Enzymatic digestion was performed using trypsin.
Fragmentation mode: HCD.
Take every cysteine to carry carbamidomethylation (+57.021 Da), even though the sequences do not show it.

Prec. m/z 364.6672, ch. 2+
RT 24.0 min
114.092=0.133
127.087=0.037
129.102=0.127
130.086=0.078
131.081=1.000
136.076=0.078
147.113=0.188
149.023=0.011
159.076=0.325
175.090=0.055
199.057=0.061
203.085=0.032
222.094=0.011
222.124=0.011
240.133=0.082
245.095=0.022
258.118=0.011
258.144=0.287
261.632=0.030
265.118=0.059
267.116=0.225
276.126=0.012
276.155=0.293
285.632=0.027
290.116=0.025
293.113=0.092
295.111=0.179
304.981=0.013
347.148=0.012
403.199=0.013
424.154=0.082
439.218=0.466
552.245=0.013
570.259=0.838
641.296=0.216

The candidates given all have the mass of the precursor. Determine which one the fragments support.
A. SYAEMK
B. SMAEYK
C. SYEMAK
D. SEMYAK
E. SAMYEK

Choice E (SAMYEK).

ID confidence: very strong
Explained peaks: 129.102 y1-H2O, 130.086 y1-NH3, 131.081 a2, 136.076 imm(Y), 147.113 y1, 159.076 b2, 175.090 int. AM-CO, 203.085 int. AM, 258.144 y2-H2O, 265.118 int. YE-CO, 267.116 int. MY-CO, 276.155 y2, 285.632 y4++, 290.116 b3, 293.113 int. YE, 295.111 int. MY, 424.154 int. MYE, 439.218 y3, 552.245 y4-H2O, 570.259 y4, 641.296 y5